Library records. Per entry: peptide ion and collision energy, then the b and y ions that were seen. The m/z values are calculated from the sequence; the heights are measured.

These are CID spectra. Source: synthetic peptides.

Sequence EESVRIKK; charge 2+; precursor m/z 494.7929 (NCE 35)
147.113 | 59 [y1]; 259.092 | 59 [b2];
365.750 | 353 [y6++]; 421.740 | 235 [b7++];
430.272 | 412 [y7++]; 445.193 | 177 [b4];
544.393 | 118 [y4]; 601.294 | 118 [b5];
714.378 | 177 [b6]; 730.493 | 235 [y6];
842.473 | 1000 [b7]; 859.536 | 118 [y7]

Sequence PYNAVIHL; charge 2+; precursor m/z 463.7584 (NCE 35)
261.123 | 310 [b2]; 269.161 | 300 [y2];
375.166 | 210 [b3]; 382.245 | 180 [y3];
398.211 | 950 [b7++]; 415.232 | 10 [y7++];
446.203 | 210 [b4]; 481.313 | 150 [y4];
545.272 | 160 [b5]; 552.350 | 220 [y5];
658.356 | 200 [b6]; 666.393 | 1000 [y6];
795.415 | 40 [b7]; 829.457 | 210 [y7]

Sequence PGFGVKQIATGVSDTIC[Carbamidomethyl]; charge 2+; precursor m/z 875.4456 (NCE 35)
292.133 | 94 [y2]; 302.150 | 35 [b3];
359.171 | 59 [b4]; 393.180 | 71 [y3];
414.242 | 12 [b8++]; 458.240 | 247 [b5];
508.207 | 47 [y4]; 528.795 | 24 [b11++];
578.330 | 47 [b12++]; 586.335 | 153 [b6];
595.239 | 177 [y5]; 621.846 | 35 [b13++];
646.829 | 24 [y12++]; 679.359 | 259 [b14++];
694.308 | 59 [y6]; 696.364 | 141 [y13++];
714.393 | 200 [b7]; 724.874 | 12 [y14++];
729.883 | 459 [b15++]; 751.329 | 212 [y7];
786.425 | 624 [b16++]; 798.409 | 47 [y15++];
826.919 | 35 [y16++]; 827.477 | 682 [b8];
852.377 | 341 [y8]; 898.515 | 565 [b9];
923.414 | 294 [y9]; 999.562 | 471 [b10];
1036.498 | 71 [y10]; 1056.584 | 82 [b11];
1155.652 | 1000 [b12]; 1164.557 | 71 [y11];
1242.684 | 153 [b13]; 1292.651 | 106 [y12];
1357.711 | 271 [b14]; 1448.741 | 35 [y14];
1458.759 | 153 [b15]; 1571.843 | 94 [b16]

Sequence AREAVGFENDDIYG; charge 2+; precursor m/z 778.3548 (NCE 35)
239.103 | 120 [y2]; 352.187 | 20 [y3];
357.188 | 20 [b3]; 428.225 | 80 [b4];
467.214 | 10 [y4]; 527.294 | 240 [b5];
545.252 | 10 [b10++]; 582.241 | 20 [y5];
584.315 | 30 [b6]; 602.765 | 140 [b11++];
659.307 | 580 [b12++]; 696.284 | 70 [y6];
731.383 | 370 [b7]; 740.839 | 1000 [b13++];
742.836 | 50 [y13++]; 825.326 | 100 [y7];
860.426 | 100 [b8]; 972.395 | 30 [y8];
974.469 | 40 [b9]; 1029.416 | 170 [y9];
1089.496 | 50 [b10]; 1128.484 | 70 [y10];
1204.523 | 90 [b11]; 1317.607 | 730 [b12];
1328.564 | 20 [y12]

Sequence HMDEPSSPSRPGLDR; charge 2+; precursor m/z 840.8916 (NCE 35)
269.107 | 30 [b2]; 384.134 | 80 [b3];
513.176 | 140 [b4]; 536.281 | 30 [y10++];
557.304 | 180 [y5]; 584.807 | 570 [y11++];
649.328 | 1000 [y12++]; 696.322 | 10 [b13++];
697.261 | 30 [b6]; 706.842 | 170 [y13++];
753.836 | 70 [b14++]; 772.362 | 50 [y14++];
784.293 | 40 [b7]; 800.437 | 10 [y7];
881.346 | 20 [b8]; 897.490 | 20 [y8];
968.378 | 20 [b9]; 984.522 | 20 [y9];
1124.479 | 180 [b10]; 1168.607 | 100 [y11];
1297.650 | 80 [y12]; 1506.664 | 520 [b14]

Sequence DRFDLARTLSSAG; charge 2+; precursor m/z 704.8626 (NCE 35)
272.135 | 10 [b2]; 419.204 | 50 [b3];
437.730 | 20 [b7++]; 488.254 | 10 [b8++];
534.231 | 180 [b4]; 535.272 | 40 [y6];
544.796 | 10 [b9++]; 588.312 | 20 [b10++];
631.828 | 50 [b11++]; 647.315 | 1000 [b5];
667.347 | 40 [b12++]; 691.373 | 30 [y7];
718.352 | 20 [b6]; 762.410 | 30 [y8];
875.495 | 280 [y9]; 990.521 | 20 [y10];
1137.590 | 50 [y11]

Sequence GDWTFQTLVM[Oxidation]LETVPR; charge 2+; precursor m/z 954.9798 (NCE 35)
272.172 | 320 [y2]; 359.135 | 20 [b3];
371.240 | 260 [y3]; 460.183 | 70 [b4];
472.288 | 590 [y4]; 601.330 | 470 [y5];
607.251 | 100 [b5]; 714.414 | 410 [y6];
725.392 | 30 [y12++]; 735.310 | 110 [b6];
775.916 | 20 [y13++]; 836.357 | 110 [b7];
861.450 | 1000 [y7]; 868.956 | 100 [y14++];
926.469 | 20 [y15++]; 960.518 | 370 [y8];
1048.510 | 330 [b9]; 1073.602 | 440 [y9];
1174.650 | 620 [y10]; 1195.545 | 200 [b10];
1302.709 | 420 [y11]; 1308.629 | 300 [b11];
1437.672 | 430 [b12]; 1449.777 | 140 [y12];
1538.720 | 320 [b13]; 1550.825 | 30 [y13];
1637.788 | 920 [b14]; 1734.841 | 10 [b15]

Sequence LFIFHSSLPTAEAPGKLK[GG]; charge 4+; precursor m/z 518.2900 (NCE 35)
261.160 | 80 [b2]; 328.708 | 1000 [y5++];
329.689 | 10 [b5++]; 364.227 | 130 [y6++];
374.240 | 20 [y2]; 375.880 | 190 [y10+++];
428.748 | 10 [y7++]; 442.586 | 60 [y12+++];
464.267 | 30 [y8++]; 471.596 | 10 [y13+++];
502.335 | 20 [y3]; 559.356 | 80 [y4];
563.317 | 160 [y10++]; 566.305 | 40 [y15+++];
572.313 | 60 [b10++]; 604.001 | 290 [y16+++];
607.832 | 80 [b11++]; 653.023 | 60 [y17+++];
656.409 | 690 [y5]; 658.371 | 80 [b5];
663.375 | 130 [y12++]; 672.353 | 370 [b12++];
707.872 | 100 [b13++]; 727.446 | 30 [y6];
832.435 | 20 [b7]; 927.526 | 20 [y8];
945.519 | 100 [b8]

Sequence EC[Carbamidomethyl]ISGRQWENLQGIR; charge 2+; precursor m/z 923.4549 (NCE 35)
290.081 | 33 [b2]; 345.224 | 49 [y3];
473.283 | 49 [y4]; 509.232 | 16 [b8++];
586.367 | 66 [y5]; 630.775 | 16 [b10++];
650.349 | 33 [y10++]; 678.860 | 66 [y11++];
687.317 | 33 [b11++]; 700.410 | 426 [y6];
703.319 | 115 [b6]; 722.376 | 16 [y12++];
778.918 | 98 [y13++]; 779.857 | 49 [b13++];
829.453 | 148 [y7]; 831.378 | 49 [b7];
858.934 | 1000 [y14++]; 1015.532 | 180 [y8];
1017.457 | 98 [b8]; 1143.591 | 213 [y9];
1146.500 | 312 [b9]; 1260.543 | 49 [b10];
1356.713 | 33 [y11]; 1373.627 | 66 [b11];
1501.685 | 98 [b12]; 1558.707 | 33 [b13];
1671.791 | 164 [b14]

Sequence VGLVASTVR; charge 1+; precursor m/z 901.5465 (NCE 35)
270.181 | 210 [b3]; 274.187 | 70 [y2];
369.250 | 340 [b4]; 375.235 | 130 [y3];
440.287 | 1000 [b5]; 462.267 | 280 [y4];
527.319 | 120 [b6]; 533.304 | 310 [y5];
628.366 | 120 [b7]; 632.373 | 240 [y6];
727.435 | 210 [b8]; 745.457 | 330 [y7];
802.478 | 180 [y8]

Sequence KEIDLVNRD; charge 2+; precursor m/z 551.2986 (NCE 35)
243.632 | 11 [b4++]; 258.145 | 98 [b2];
290.146 | 33 [y2]; 371.229 | 152 [b3];
404.189 | 315 [y3]; 422.730 | 22 [y7++];
484.780 | 652 [b8++]; 486.256 | 435 [b4];
487.251 | 109 [y8++]; 503.257 | 402 [y4];
599.340 | 152 [b5]; 616.341 | 815 [y5];
698.408 | 130 [b6]; 731.368 | 641 [y6];
812.451 | 33 [b7]; 844.452 | 1000 [y7];
968.552 | 33 [b8]; 973.495 | 967 [y8]

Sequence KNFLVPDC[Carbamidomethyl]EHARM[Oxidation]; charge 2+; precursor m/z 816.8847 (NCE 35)
243.145 | 10 [b2]; 390.214 | 20 [b3];
503.298 | 30 [b4]; 516.205 | 20 [y8++];
530.250 | 30 [y4]; 602.366 | 330 [b5];
659.293 | 10 [y5]; 695.816 | 20 [y11++];
699.419 | 10 [b6]; 734.362 | 100 [b12++];
752.837 | 130 [y12++]; 819.324 | 10 [y6];
934.351 | 20 [y7]; 1031.403 | 1000 [y8];
1103.519 | 20 [b9]; 1130.472 | 130 [y9];
1240.578 | 10 [b10]; 1243.556 | 40 [y10];
1311.615 | 10 [b11]; 1390.624 | 30 [y11]